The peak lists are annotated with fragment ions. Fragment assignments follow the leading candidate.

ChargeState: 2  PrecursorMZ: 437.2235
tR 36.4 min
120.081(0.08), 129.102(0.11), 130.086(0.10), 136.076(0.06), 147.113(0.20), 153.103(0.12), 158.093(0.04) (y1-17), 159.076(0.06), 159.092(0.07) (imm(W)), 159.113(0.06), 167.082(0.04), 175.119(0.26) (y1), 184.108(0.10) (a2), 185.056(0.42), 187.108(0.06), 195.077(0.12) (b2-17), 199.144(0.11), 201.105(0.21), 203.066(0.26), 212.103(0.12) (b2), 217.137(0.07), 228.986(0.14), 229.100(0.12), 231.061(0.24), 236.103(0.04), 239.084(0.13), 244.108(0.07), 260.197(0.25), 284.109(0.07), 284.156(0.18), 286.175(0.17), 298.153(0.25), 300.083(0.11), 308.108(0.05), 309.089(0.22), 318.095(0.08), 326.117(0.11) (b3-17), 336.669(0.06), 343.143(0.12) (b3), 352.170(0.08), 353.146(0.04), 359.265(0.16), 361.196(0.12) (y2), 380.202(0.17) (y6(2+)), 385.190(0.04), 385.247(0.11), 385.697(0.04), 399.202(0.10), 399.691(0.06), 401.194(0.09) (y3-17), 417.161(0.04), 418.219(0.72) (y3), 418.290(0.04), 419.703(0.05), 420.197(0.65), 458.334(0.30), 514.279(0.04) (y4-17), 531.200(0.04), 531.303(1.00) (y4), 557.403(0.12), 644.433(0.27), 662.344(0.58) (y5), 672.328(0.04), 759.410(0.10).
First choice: NPMIGWR - 99%
Calculated monoisotopic mass: 872.4327 Da
Mass error: -0.3 ppm
Backbone bonds with an ion: 6 of 6
Order not shown by the fragments: none

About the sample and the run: Experimental condition: organism: Metallosphaera javensis and Candidatus Micrarchaeota ARM-1; material: whole cells; treatment: co-culture with symbiont ARM-1. Digestion protease: trypsin. These are HCD spectra acquired on Orbitrap Exploris 480.